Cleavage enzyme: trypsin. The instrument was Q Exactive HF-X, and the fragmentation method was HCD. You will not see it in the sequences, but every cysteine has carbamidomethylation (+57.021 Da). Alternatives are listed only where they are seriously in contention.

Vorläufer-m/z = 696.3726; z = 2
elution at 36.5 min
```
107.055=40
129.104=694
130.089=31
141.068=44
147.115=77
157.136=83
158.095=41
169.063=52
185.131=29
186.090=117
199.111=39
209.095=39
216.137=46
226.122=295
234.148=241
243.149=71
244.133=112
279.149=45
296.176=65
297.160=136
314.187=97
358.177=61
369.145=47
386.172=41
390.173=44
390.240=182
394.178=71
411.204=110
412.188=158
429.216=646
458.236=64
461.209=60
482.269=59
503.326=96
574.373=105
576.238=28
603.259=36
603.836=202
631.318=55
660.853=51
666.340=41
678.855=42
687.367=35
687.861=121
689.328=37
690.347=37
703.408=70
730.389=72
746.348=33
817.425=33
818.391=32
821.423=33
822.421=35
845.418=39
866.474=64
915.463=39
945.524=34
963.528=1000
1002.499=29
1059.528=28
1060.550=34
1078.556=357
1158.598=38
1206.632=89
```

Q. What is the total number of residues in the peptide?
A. Its length is 13 residues.

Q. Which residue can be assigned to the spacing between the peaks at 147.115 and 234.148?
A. They sit 87.033 apart, and that matches serine (S) (residue mass 87.032).

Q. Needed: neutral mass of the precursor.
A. Taking the proton mass 1.00728 off the m/z and then multiplying by 2 gives 1390.731 Da.

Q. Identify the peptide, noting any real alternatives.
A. ANKDPYEALGVSK (confident)

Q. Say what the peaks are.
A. 129.10 [y1-H2O], 130.09 [y1-NH3], 147.12 [y1], 157.14 [int(AL-CO)], 158.10 [a2], 169.06 [b2-NH3], 185.13 [int(AL)], 186.09 [b2], 216.14 [y2-H2O], 234.15 [y2], 243.15 [int(NK)], 244.13 [int(KD)], 296.18 [b3-H2O], 297.16 [b3-NH3], 314.19 [b3], 358.18 [int(NKD)], 390.17 [int(PYE)], 390.24 [y4], 411.20 [b4-H2O], 412.19 [b4-NH3], 429.22 [b4], 461.21 [int(PYEA)], 482.27 [y9^2+], 503.33 [y5], 603.84 [y11^2+], 631.32 [int(PYEALG)], 660.85 [y12^2+], 687.37 [precursor-H2O^2+], 687.86 [precursor-NH3^2+], 703.41 [y7], 866.47 [y8], 945.52 [y9-H2O], 963.53 [y9], 1002.50 [b9], 1059.53 [b10], 1060.55 [y10-H2O], 1078.56 [y10], 1158.60 [b11]

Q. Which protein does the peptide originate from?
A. Chaperone protein DnaJ (dnaJ, A0A1D2LEQ7, Brochothrix thermosphacta), residues 2 to 14.

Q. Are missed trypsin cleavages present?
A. 1, namely after K3.

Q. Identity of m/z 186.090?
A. You are looking at b2 at m/z 186.090, which corresponds to the first 2 residues (AN), charge 1+.